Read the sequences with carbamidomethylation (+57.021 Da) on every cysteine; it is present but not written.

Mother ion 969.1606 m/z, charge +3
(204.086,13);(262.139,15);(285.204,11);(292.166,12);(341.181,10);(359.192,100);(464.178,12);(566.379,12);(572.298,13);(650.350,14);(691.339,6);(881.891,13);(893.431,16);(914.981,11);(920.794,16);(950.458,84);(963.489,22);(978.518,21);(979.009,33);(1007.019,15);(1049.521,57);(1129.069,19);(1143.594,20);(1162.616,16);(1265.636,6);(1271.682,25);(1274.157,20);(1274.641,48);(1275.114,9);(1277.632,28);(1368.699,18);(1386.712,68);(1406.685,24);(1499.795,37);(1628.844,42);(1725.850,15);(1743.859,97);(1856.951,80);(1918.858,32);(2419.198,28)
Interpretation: RKPIAGGGGFSDKDLEDIVGGGEYKPDK - 0.99
Modified residues: none
Elemental formula: C127H201N35O43
Mass error: -0.6 ppm
Share of listed intensity explained: 81%
Species: Homo sapiens
Order not shown by the fragments: R1-K2, P3-A5, G6-D12, G21-E23, D27-K28
Marked peaks: 359.192 [y3], 1743.859 [b17], 950.458 [y9], 1856.951 [b18], 1386.712 [b14], 1049.521 [y10], 1628.844 [b16], 1499.795 [b15], 1277.632 [y12], 2419.198 [b24], 1271.682 [b13], 1406.685 [y13], 963.489 [p-NH3+++], 978.518 [b19++], 1143.594 [b12], 1274.157 [b25++], 1368.699 [b14-H2O], 1162.616 [y11], 893.431 [y8], 1007.019 [b20++], 262.139 [y2], 1725.850 [b17-H2O], 650.350 [y5], 572.298 [b12++], 566.379 [b5], 292.166 [internal YK], 285.204 [b2], 341.181 [y3-H2O], 1265.636 [b25-NH3++]

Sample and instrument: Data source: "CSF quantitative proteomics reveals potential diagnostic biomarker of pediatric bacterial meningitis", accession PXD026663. Sampled organism(s): Homo sapiens. Experimental condition: material: cerebrospinal fluid. Enzyme: trypsin. Data were collected on Q Exactive. The peak lists were processed by MaxQuant, which moves fragments of known charge to their 1+ m/z.